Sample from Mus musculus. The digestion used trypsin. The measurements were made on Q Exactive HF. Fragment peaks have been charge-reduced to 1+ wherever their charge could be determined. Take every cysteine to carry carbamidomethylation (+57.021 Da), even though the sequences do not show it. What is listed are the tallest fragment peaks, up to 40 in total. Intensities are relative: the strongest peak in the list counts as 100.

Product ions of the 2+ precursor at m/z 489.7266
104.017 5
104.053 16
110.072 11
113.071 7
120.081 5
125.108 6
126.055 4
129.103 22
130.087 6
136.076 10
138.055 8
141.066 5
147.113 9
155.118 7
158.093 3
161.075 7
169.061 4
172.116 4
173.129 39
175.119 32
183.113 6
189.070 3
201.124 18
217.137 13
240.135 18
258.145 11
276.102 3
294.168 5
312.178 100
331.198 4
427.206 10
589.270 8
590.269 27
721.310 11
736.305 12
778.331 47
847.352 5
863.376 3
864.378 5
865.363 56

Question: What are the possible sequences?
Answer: LSGMYDHR 0.99

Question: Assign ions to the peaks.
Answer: 175.119 y1 | 312.178 y2 | 427.206 y3 | 590.269 y4 | 721.310 y5 | 778.331 y6 | 865.363 y7 | 201.124 b2 | 258.145 b3 | 158.093 y1-NH3 | 294.168 y2-H2O | 847.352 y7-H2O | 183.113 b2-H2O | 240.135 b3-H2O | 173.129 a2 | 161.075 int GM-CO | 189.070 int GM | 276.102 int SGM | 104.053 Imm-M | 110.072 Imm-H | 136.076 Imm-Y